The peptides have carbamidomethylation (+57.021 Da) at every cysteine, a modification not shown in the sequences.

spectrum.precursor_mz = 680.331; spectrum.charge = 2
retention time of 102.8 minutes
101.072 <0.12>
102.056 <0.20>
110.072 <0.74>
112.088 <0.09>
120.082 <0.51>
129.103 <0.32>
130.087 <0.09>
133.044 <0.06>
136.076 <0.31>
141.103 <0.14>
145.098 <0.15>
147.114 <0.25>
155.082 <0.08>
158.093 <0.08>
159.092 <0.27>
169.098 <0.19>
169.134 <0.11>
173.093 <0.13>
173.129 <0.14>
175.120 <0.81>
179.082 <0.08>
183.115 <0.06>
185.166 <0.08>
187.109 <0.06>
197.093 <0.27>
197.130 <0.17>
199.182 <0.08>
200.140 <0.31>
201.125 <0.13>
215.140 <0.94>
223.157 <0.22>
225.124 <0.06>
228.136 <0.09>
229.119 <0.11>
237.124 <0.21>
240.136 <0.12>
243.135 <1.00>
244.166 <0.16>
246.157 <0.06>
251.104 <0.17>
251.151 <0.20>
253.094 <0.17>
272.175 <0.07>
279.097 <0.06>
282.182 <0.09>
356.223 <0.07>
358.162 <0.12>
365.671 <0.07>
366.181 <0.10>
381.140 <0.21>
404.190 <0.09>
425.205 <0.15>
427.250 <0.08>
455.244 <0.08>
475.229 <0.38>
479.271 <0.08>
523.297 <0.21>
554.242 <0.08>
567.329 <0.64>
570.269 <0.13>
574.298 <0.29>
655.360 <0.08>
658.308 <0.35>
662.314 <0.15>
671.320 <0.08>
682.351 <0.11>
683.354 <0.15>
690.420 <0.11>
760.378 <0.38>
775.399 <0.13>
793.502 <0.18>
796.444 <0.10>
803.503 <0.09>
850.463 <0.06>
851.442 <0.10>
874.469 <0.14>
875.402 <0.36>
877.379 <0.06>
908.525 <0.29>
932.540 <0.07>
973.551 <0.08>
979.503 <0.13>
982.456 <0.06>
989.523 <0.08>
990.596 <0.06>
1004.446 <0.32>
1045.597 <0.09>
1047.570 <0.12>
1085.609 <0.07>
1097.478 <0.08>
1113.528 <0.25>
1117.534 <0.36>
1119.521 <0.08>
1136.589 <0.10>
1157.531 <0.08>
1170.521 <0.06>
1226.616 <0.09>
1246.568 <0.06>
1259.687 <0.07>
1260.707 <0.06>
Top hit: LELEDWVANDR (very likely)
Modified residues: none
Molecular formula: C59H90N16O21
Calculated monoisotopic mass: 1358.6466 Da
Bond coverage: 9 of 10
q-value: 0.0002
Protein: ATPase expression protein 2, mitochondrial (CAALFM_C306740WA, Q5ADL2)
Protein positions: 611-621
Observed mass: 1358.647 Da
Identified fragments: 175.120 y1, 404.190 y3, 475.229 y4, 574.298 y5, 760.378 y6, 875.402 y7, 1004.446 y8, 1117.534 y9, 1246.568 y10, 243.135 b2, 356.223 b3, 158.093 y1-17, 225.124 b2-18, 215.140 a2, 358.162 LED internal, 102.056 imm(E), 112.088 imm(R-17), 159.092 imm(W)

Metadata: The biological source of the sample is Candida albicans. Recorded for this sample: material: isolated mitochondria; extract: FASP trypsin digest. Peptides were generated by digestion with trypsin. These are HCD spectra acquired on LTQ Orbitrap Elite.